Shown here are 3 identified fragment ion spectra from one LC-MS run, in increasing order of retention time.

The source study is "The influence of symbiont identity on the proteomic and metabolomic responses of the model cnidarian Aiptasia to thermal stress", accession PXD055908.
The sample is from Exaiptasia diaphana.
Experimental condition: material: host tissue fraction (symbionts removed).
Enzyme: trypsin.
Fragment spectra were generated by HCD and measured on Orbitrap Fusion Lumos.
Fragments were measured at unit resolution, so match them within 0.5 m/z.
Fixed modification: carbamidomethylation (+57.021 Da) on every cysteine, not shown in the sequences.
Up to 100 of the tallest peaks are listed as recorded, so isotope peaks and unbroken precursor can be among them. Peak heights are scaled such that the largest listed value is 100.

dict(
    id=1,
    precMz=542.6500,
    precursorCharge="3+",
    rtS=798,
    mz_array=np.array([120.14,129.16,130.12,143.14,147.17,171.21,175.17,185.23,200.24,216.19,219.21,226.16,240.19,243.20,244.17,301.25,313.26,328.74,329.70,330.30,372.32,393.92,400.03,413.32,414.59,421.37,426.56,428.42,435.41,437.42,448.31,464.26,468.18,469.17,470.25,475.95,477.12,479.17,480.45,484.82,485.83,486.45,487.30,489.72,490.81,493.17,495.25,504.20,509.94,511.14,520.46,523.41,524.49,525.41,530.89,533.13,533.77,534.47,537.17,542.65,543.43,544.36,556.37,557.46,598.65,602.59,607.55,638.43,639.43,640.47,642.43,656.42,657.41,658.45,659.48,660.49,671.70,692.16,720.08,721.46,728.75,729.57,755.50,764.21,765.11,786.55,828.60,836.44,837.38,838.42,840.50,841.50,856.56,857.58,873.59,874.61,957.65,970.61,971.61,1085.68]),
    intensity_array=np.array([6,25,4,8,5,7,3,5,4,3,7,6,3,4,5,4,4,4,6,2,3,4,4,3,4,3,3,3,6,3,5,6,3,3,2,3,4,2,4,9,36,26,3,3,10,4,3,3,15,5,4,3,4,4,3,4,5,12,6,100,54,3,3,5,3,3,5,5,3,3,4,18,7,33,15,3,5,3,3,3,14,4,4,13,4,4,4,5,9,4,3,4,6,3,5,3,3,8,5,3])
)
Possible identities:
1) VANKKDPSKPLFGPK [0.99]
Explained intensity: 42%
Ions assigned: 147.17 y1 | 244.17 y2 | 301.25 y3 | 448.31 y4 | 658.45 y6 | 786.55 y7 | 873.59 y8 | 437.42 y8 2+ | 970.61 y9 | 485.83 y9 2+ | 1085.68 y10 | 607.55 y11 2+ | 671.70 y12 2+ | 728.75 y13 2+ | 764.21 y14 2+ | 509.94 y14 3+ | 171.21 b2 | 413.32 b4 | 656.42 b6 | 328.74 b6 2+ | 840.50 b8 | 484.82 b9 2+ | 692.16 b13 2+ | 129.16 y1-H2O | 226.16 y2-H2O | 428.42 y8-H2O 2+ | 534.47 y10-H2O 2+ | 523.41 b5-H2O | 638.43 b6-H2O | 143.14 a2 or b3 2+ | 120.14 Imm-F | 657.41 b6 isotope | 659.48 y6 isotope | 874.61 y8 isotope | 971.61 y9 isotope

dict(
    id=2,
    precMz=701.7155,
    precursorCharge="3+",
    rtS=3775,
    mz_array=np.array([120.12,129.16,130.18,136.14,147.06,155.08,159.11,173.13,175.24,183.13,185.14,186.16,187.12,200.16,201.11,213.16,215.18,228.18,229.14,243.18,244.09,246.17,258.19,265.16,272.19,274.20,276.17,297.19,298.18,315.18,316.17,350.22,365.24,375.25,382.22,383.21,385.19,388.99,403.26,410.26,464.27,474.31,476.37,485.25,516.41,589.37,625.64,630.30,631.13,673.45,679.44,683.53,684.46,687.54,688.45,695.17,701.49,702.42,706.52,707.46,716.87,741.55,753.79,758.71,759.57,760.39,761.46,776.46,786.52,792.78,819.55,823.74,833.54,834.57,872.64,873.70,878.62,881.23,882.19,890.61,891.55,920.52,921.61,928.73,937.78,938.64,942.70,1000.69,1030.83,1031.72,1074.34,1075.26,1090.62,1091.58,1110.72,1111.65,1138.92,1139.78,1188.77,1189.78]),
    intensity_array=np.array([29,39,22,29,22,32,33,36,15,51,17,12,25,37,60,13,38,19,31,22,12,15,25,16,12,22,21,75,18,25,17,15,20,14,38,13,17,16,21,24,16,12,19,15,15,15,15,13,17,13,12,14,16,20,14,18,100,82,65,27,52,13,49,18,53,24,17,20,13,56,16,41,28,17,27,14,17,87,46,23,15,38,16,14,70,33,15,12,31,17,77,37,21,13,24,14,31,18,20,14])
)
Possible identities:
1) ELVDISKEVGLSGPYLVER [0.99]
Explained intensity: 17%
Protein match: Arsenite methyltransferase (A0A913X5N3)
Ions assigned: 175.24 y1 | 403.26 y3 | 516.41 y4 | 679.44 y5 | 776.46 y6 | 833.54 y7 | 920.52 y8 | 1090.62 y10 | 823.74 y15 2+ | 881.23 y16 2+ | 243.18 b2 | 385.19 y3-H2O | 215.18 a2 | 136.14 Imm-Y | 834.57 y7 isotope | 921.61 y8 isotope | 1091.58 y10 isotope

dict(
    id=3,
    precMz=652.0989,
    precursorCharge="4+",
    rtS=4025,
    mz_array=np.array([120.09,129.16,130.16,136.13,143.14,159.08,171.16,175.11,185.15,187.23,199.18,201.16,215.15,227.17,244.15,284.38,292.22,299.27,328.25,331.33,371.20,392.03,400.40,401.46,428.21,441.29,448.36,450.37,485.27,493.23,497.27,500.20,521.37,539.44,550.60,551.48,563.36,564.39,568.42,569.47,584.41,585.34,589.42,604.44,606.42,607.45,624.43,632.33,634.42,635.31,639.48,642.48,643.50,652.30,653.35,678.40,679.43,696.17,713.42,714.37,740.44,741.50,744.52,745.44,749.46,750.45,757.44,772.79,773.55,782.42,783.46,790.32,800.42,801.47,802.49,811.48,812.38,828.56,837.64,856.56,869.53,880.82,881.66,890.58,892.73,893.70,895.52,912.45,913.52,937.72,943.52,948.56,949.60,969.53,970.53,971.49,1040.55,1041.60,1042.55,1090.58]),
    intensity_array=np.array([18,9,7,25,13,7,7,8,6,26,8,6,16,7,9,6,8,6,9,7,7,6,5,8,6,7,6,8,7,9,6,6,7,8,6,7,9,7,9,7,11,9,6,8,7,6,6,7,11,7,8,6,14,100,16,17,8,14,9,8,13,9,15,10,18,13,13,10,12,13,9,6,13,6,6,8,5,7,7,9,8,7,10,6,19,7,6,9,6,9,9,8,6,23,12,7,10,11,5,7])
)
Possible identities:
1) DVLLYQLSEGPPFVVHAPTGPVNR [0.99]
Explained intensity: 22%
Protein match: Cytosol aminopeptidase domain-containing protein (A0A913X1F1)
Ions assigned: 175.11 y1 | 485.27 y4 | 643.50 y6 | 740.44 y7 | 811.48 y8 | 948.56 y9 | 696.17 y13 2+ | 744.52 y14 2+ | 837.64 y16 2+ | 937.72 y18 2+ | 215.15 b2 | 328.25 b3 | 441.29 b4 | 604.44 b5 | 187.23 a2 | 120.09 Imm-F | 136.13 Imm-Y | 949.60 y9 isotope